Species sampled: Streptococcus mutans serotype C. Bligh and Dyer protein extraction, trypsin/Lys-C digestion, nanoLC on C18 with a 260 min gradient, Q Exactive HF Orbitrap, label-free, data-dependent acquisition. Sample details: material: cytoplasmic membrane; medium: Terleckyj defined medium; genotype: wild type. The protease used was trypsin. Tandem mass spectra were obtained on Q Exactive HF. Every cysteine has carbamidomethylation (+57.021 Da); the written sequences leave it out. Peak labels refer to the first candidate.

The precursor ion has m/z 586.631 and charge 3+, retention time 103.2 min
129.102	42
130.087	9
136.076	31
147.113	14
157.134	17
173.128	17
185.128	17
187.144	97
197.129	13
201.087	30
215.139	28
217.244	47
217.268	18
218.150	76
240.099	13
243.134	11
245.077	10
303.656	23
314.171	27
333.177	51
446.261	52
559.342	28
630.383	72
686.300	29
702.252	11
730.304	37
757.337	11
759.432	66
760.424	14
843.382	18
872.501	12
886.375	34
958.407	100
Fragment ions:
y1-H2O+ 129.10
y1-NH3+ 130.09
y1+ 147.11
a2+ 157.13
b2+ 185.13
int(EA) 201.09
int(EI-CO) 215.14
y2+ 218.15
int(EI) 243.13
int(DE) 245.08
int(AEI) 314.17
y3+ 333.18
y4+ 446.26
y5+ 559.34
y6+ 630.38
b6+ 686.30
b7+ 757.34
y7+ 759.43
y8+ 872.50
b8+ 886.38
First choice: LADEQEAEIEALLDAK (0.99)
Formula: C75H124N18O30
Matched intensity: 59%
Backbone bonds with an ion: 11 of 15
Taxon: Streptococcus mutans
Neutral mass: 1756.871 Da
Order not fixed by the main ion series: L1-A2, D3-E6